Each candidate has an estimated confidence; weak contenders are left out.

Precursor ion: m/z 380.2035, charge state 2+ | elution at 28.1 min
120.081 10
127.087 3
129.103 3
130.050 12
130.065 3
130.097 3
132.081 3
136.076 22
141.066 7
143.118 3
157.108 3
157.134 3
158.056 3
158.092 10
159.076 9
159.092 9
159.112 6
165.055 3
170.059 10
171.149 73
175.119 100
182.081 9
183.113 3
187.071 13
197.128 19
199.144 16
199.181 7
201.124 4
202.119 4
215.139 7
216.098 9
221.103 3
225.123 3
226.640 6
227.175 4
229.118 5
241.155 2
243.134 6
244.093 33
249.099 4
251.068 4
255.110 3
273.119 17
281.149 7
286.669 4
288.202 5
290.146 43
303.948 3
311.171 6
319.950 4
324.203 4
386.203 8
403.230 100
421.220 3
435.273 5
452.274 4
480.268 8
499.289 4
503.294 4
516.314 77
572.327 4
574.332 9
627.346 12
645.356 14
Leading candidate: GGELLDR, probability 0.95
Modified residues: none
Chemical formula: C31H54N10O12
Calculated monoisotopic mass: 758.3923 Da
Share of listed intensity explained: 61%
Bonds covered: 5 of 6
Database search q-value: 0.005
Neutral mass: 758.392 Da
Order not fixed by the main ion series: none
Matched peaks: 403.230 is y3+; 175.119 is y1+; 516.314 is y4+; 290.146 is y2+; 244.093 is b3+; 273.119 is y2-NH3+; 645.356 is y5+; 187.071 is internal-GE; 627.346 is y5-H2O+; 158.092 is y1-NH3+; 159.076 is internal-GE-CO; 216.098 is a3+; 386.203 is y3-NH3+; 199.181 is internal-LL-CO; 215.139 is internal-EL-CO; 243.134 is internal-EL; 229.118 is internal-LD; 201.124 is internal-LD-CO; 499.289 is y4-NH3+; 227.175 is internal-LL; 157.108 is y1-H2O+; 225.123 is internal-EL-H2O

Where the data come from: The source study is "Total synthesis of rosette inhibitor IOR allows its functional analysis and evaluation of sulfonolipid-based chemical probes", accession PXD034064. The protease here was trypsin.